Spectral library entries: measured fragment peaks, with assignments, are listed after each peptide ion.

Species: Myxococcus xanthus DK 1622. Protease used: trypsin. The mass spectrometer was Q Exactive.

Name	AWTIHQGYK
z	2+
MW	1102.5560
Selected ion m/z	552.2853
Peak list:
84.05,12 (imm. Q-NH3)|84.08,34 (imm. K-NH3)|86.10,64 (imm. L/I)|89.07,8|99.06,90|101.07,9 (imm. Q)|102.06,5|104.05,4|
110.07,41 (imm. H)|113.07,5|115.09,3|120.08,9|129.10,54 (y1-H2O)|130.07,57|130.09,25 (y1-NH3)|132.08,66|
136.08,26 (imm. Y)|145.10,9|147.11,40 (y1)|155.09,2|157.13,8|159.08,4|159.09,36 (imm. W)|169.13,5|
170.06,3|171.15,6|173.09,6|173.13,5|175.12,18|183.08,6|185.11,3|185.13,4|
187.07,3|187.09,93|187.14,19 (TI-CO internal)|200.10,5|201.12,6|213.10,6|215.14,7 (TI internal)|224.10,8|
226.12,6|229.06,7|230.13,100 (a2)|235.14,2|242.11,11|249.10,6|251.15,9 (IH internal)|257.12,3|
258.12,77 (b2)|261.16,7|266.13,26 (HQ internal)|288.13,5 (WT internal)|288.20,2|310.18,6 (y2)|312.18,2|316.66,11 (y5^2+)|
323.15,5 (HQG internal)|334.19,3 (TIH-H2O internal)|341.16,11 (b3-H2O)|349.15,6 (QGY internal)|352.20,16 (TIH internal)|359.17,17 (b3)|360.23,2|367.20,17 (y3)|
369.23,4|379.21,6 (IHQ internal)|414.72,9 (y7-H2O^2+)|415.22,6|423.73,11 (y7^2+)|436.23,5 (IHQG internal)|466.28,3|477.25,12 (y4-H2O)|
478.23,21 (y4-NH3)|478.75,4|480.26,10 (TIHQ internal)|486.21,7 (HQGY internal)|495.26,31 (y4)|499.25,3|504.22,5|508.25,16 (y8-NH3^2+)|
516.77,10 (y8^2+)|537.28,8|597.28,5|599.29,4|614.30,3|615.29,3 (y5-NH3)|632.31,64 (y5)|659.32,10|
672.35,4|688.37,2|700.34,10|745.40,33 (y6)|802.42,2|818.39,2|828.43,3 (y7-H2O)|829.42,6 (y7-NH3)|
846.45,97 (y7)|903.42,7|956.49,7|1032.52,3 (y8)
END
Estimated probability: 0.99

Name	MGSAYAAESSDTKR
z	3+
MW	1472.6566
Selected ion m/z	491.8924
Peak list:
102.06,19 (imm. E)|104.05,100 (imm. M)|110.07,42|112.09,3 (imm. R-NH3)|113.07,5|115.09,9 (AA-CO internal)|120.08,3|129.10,30|
130.09,4|131.08,12 (SA-CO internal)|133.04,3|136.06,3|136.06,3|136.08,87 (imm. Y)|141.07,3 (SA-H2O internal)|143.08,10 (AA internal)|
144.05,7|147.11,11|153.07,5|155.08,4|158.09,10 (y1-NH3)|159.08,10 (SA internal)|161.07,11 (a2)|171.08,3|
173.09,5 (AE-CO internal)|175.12,58 (y1)|189.07,30 (b2)|198.09,26 (GSA-H2O internal)|199.07,3|199.18,9|201.09,11 (AE internal)|202.63,3 (y3^2+)|
207.11,32 (AY-CO internal)|216.10,12 (GSA internal)|225.10,5|226.12,4|233.13,3|235.11,26 (AY internal)|251.15,4|258.09,5 (b3-H2O)|
261.12,3|262.15,4|269.12,4|276.10,10 (b3)|287.13,3|296.11,3|303.18,4|303.21,4 (y2)|
304.16,5|306.14,10 (AYA internal)|322.14,9 (SAY internal)|334.14,3|347.18,12 (y6^2+)|351.17,8|360.19,3|364.24,9|
369.17,11|376.19,3|377.18,3 (AYAA internal)|377.68,8|378.18,10|387.16,3|395.67,7|402.69,9 (y7-H2O^2+)|
404.26,24 (y3)|405.18,3|409.68,4|411.70,4 (y7^2+)|432.19,4|434.72,9|447.22,10 (y8^2+)|450.20,3|
459.75,30|475.21,3|482.25,3|482.74,21 (y9^2+)|483.25,4|486.55,3|503.22,3|519.29,12 (y4)|
530.26,4|564.27,11 (y10^2+)|576.27,8|599.79,3 (y11^2+)|606.32,21 (y5)|617.29,8|618.29,11|671.81,12 (y13^2+)|
675.34,3 (y6-H2O)|693.35,57 (y6)|755.35,4|797.35,3|804.38,11 (y7-H2O)|822.39,39 (y7)|868.37,3|893.43,62 (y8)|
964.47,46 (y9)|966.47,3|994.62,3|1127.53,12 (y10)
END
Estimated probability: 0.99

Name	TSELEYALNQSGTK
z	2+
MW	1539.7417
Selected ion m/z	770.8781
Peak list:
110.07,3|115.09,2|116.07,9|120.08,4|127.05,5|129.10,15 (y1-H2O)|130.09,4 (y1-NH3)|136.08,26 (imm. Y)|
143.08,10|143.12,3|147.11,12 (y1)|161.09,21 (a2)|169.10,10|171.08,56 (b2-H2O)|175.12,15|185.09,3|
189.09,37 (b2)|197.13,17|199.07,15 (SE-H2O internal)|200.14,5 (LN-CO internal)|215.14,25|217.08,20 (SE internal)|225.12,12|228.13,3 (LN internal)|
232.14,9|240.10,4|243.11,4 (NQ internal)|243.13,34|248.16,4 (y2)|257.12,3|265.12,4 (EY-CO internal)|272.12,10|
276.10,17|282.11,4|282.18,4|288.20,4|293.11,3 (EY internal)|297.16,11|300.12,96 (b3-H2O)|305.18,17 (y3)|
312.15,5 (SEL-H2O internal)|318.13,66 (b3)|330.17,17 (SEL internal)|344.18,3|354.17,5 (ELE-H2O internal)|356.19,3 (LNQ internal)|361.19,5|369.22,3|
372.18,4 (ELE internal)|384.14,3|392.21,38 (y4)|403.22,9 (a4)|406.20,4 (LEY internal)|413.20,15 (b4-H2O)|425.21,4|431.21,22 (b4)|
460.19,4|502.26,4 (y5-H2O)|503.25,10 (y5-NH3)|520.27,18 (y5)|542.24,14 (b5-H2O)|560.26,10 (b5)|602.31,27|617.29,10 (y6-NH3)|
634.31,61 (y6)|695.31,3|705.31,3 (b6-H2O)|747.40,59 (y7)|749.39,3|779.32,9|780.32,10|816.40,4|
818.43,75 (y8)|892.40,10|893.40,18|894.39,19|896.40,3|898.47,4|912.45,4|929.49,3|
963.48,4|964.48,9 (y9-NH3)|981.50,100 (y9)|991.46,5|993.47,4|1092.53,11 (y10-H2O)|1094.51,3|1103.50,3|
1110.54,66 (y10)|1223.63,26 (y11)|1353.67,5
END
Estimated probability: 0.99